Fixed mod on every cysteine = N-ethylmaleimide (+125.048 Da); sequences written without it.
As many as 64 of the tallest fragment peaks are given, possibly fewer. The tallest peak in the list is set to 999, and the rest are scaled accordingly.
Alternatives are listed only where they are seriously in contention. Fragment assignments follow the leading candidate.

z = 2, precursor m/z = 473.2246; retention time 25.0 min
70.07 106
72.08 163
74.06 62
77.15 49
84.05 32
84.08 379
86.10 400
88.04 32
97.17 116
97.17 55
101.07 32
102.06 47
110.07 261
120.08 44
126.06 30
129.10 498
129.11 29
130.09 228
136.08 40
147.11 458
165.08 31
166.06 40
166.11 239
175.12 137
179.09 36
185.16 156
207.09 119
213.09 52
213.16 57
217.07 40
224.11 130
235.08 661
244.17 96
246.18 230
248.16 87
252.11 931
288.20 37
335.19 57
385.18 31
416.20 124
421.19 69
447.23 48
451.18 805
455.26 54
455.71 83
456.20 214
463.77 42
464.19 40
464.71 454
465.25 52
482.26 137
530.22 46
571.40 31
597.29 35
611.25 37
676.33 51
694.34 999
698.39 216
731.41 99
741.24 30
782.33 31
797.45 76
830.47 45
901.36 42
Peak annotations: y1 +K 147.11; y2 +T 248.16; y3 +S 335.19; y4 +F 482.26; y5 +D 597.29; y6 +P 694.34; y7^2 +H 416.20; b2 +NH 252.11; b4 +PD 464.19; b5 +F 611.25; y1-H2O 129.10; y1-NH3 130.09; y6-H2O 676.33; b2-NH3 235.08; a2 224.11; prec-NH3^2 464.71; int PD 213.09; immonium P 70.07; immonium T 74.06; immonium K-NH3 84.08; immonium D 88.04; immonium H 110.07; immonium F 120.08
Candidate: NHPDFSTK (very strong)
Modifications: none
Formula: C41H60N12O14
Monoisotopic mass: 944.4352 Da
Bond coverage: 7 of 7
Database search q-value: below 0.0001
Protein: Ubiquitin carboxyl-terminal hydrolase (Usp5, Q9VZU7)
Neutral mass: 944.435 Da

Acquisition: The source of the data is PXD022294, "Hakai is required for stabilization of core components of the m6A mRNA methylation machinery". Organism: Drosophila melanogaster. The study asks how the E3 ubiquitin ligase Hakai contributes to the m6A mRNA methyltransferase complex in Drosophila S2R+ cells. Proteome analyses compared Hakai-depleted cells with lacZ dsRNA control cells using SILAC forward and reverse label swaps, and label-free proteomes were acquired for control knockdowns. The digest was prepared with trypsin. Data were collected with HCD fragmentation on Q Exactive Plus.